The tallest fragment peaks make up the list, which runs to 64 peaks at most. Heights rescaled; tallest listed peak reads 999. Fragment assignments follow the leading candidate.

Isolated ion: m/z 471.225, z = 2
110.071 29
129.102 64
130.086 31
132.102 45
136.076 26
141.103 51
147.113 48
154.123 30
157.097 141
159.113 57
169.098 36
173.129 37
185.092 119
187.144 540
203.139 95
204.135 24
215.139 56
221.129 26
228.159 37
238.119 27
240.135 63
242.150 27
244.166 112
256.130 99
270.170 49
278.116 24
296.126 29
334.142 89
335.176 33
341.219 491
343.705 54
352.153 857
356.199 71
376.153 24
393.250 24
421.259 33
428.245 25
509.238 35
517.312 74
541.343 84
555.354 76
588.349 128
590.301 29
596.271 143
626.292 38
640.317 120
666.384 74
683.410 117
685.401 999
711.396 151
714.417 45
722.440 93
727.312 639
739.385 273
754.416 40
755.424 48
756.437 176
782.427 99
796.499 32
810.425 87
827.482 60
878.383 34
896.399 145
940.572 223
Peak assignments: 129.102 is y1-H2O | 130.086 is y1-NH3 | 147.113 is y1 | 187.144 is a2 | 204.135 is y2 | 215.139 is b2 | 335.176 is y3 | 509.238 is y5 | 596.271 is y6 | 727.312 is y7
ID: TIMSSSMGK (confident, 99%)
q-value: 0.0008
Source protein: Coatomer subunit delta (ARCN1, P48444)
Species: Homo sapiens
Neutral mass: 940.435 Da
Residues the ladder does not order: T1-I2

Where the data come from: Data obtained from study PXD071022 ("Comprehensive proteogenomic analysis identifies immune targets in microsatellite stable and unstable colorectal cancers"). The sample was taken from Homo sapiens. These are peptides measured without any protease digest. Spectra from Orbitrap Ascend.